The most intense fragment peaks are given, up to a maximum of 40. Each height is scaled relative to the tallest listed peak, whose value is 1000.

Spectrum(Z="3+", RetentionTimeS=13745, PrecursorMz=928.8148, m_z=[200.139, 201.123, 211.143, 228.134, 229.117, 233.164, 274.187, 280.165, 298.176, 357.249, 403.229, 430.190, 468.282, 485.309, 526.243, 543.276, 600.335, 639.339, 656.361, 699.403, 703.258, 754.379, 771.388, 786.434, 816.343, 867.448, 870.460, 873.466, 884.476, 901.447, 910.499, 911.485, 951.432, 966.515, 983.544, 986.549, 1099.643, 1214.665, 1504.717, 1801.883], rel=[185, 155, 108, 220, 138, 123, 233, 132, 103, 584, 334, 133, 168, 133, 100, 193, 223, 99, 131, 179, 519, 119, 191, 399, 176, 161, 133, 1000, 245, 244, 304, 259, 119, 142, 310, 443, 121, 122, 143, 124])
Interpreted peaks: y3 +PLK at 357.249 | y4 +Q at 485.309 | y5 +D at 600.335 | y6 +V at 699.403 | y7 +S at 786.434 | y8 +S at 873.466 | y9 +L at 986.549 | y10 +L at 1099.643 | y11 +D at 1214.665 | y13 +C[Carboxymethyl]E at 1504.717 | y16 +PSL at 1801.883 | y16++ at 901.447 | b2 +NL at 228.134 | b4 +SD at 430.190 | b5 +L at 543.276 | b6 +I at 656.361 | b7 +D at 771.388 | b8 +L at 884.476 | b9 +V at 983.544 | y4-NH3 at 468.282 | b6-NH3 at 639.339 | b8-NH3 at 867.448 | b9-NH3 at 966.515 | a2 at 200.139 | internal LS at 201.123 | internal PL at 211.143 | internal DL at 229.117 | internal PSL-H2O at 280.165 | internal PSL at 298.176 | internal PSLC[Carboxymethyl]ED at 703.258
Sequence: NLSDLIDLVPSLC[Carboxymethyl]EDLLSSVDQPLK (very high)
PTMs: carboxymethylation on C13
Chemical formula: C121H202N28O44S
Calculated mass: 2783.4150 Da
Precursor error: +2.7 ppm
Matched intensity: 79%
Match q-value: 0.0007
Residues the ladder does not order: N1-L2, S3-D4, P10-L12, C13-E14, P23-K25

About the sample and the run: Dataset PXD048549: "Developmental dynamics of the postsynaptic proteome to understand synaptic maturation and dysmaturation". Species listed for the study: Callithrix jacchus and Mus musculus. Sample conditions: health: normal; time: adult; extract: postsynaptic density fraction. Proteins were cut into peptides with trypsin. Fragmentation: HCD; instrument: Q Exactive HF-X.